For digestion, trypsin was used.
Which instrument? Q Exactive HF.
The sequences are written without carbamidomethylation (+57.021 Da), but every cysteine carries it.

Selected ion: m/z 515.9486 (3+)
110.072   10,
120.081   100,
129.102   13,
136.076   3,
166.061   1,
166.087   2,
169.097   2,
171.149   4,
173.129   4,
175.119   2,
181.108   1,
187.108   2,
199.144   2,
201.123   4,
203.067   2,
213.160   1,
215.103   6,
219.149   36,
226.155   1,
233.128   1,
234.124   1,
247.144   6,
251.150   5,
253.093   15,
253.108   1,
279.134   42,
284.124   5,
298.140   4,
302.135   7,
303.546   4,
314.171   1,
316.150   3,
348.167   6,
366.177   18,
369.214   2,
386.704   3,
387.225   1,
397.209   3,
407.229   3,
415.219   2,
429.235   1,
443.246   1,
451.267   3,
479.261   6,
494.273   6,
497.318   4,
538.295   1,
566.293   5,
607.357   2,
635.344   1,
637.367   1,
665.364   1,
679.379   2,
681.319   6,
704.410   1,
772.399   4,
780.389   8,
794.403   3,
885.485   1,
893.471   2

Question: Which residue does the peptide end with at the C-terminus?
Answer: Y = tyrosine.

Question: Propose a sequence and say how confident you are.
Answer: FVVDSILHDIKPY - 0.99

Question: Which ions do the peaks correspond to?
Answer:
ion	m/z
y2	279.13
y3	407.23
y5	635.34
y6	772.40
y6^2	386.70
y7	885.49
y7^2	443.25
b2	247.14
a2	219.15
internal VV-28	171.15
internal SI-28	173.13
internal VD-28	187.11
internal VV	199.14
internal SI	201.12
internal DS	203.07
internal VD	215.10
internal KP	226.16
internal LH	251.15
internal HD	253.09
internal VDS-18	284.12
internal DSI-18	298.14
internal VDS	302.14
internal VVD	314.17
internal DSI	316.15
internal LHD	366.18
internal VDSI	415.22
internal DSIL	429.24
internal SILH	451.27
internal ILHD	479.26
internal HDIK	494.27
imm H	110.07
imm F	120.08
imm Y	136.08

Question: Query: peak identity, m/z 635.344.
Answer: The m/z 635.344 peak is y5, meaning the last 5 residues (DIKPY), charge 1+.